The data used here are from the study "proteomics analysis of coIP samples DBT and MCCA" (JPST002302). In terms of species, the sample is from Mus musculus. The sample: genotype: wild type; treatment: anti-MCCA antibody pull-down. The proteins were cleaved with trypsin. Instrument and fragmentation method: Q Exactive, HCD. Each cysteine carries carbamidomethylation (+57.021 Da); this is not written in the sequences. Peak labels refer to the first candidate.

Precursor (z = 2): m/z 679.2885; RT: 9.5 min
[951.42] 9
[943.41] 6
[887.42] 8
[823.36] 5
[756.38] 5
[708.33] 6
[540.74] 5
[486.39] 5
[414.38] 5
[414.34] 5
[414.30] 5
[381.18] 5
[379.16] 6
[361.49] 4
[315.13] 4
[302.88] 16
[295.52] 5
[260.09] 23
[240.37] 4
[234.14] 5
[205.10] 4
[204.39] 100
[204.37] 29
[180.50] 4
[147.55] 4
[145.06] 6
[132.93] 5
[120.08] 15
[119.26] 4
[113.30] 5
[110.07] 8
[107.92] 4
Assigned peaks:
234.14,y2
381.18,y3
708.33,y7
823.36,y8
951.42,y10
145.06,b2
260.09,b3
887.42,y10-CH4SO
540.74,y11-H2O^2
315.13,DAQ internal
120.08,F immonium
Proposed sequence: SGDFGADAQGAM[Oxidation]SK - 99%
Modifications: oxidation on M12 | Chemical formula: C54H84N16O23S | Calculated monoisotopic mass: 1356.5616 Da | Precursor error: +0.6 ppm | Matched intensity: 28% | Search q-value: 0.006 | Protein match: Myoglobin (Mb, P04247) | Protein positions: 121-134 | Species: Mus musculus | Cleavage: one end was not made by the enzyme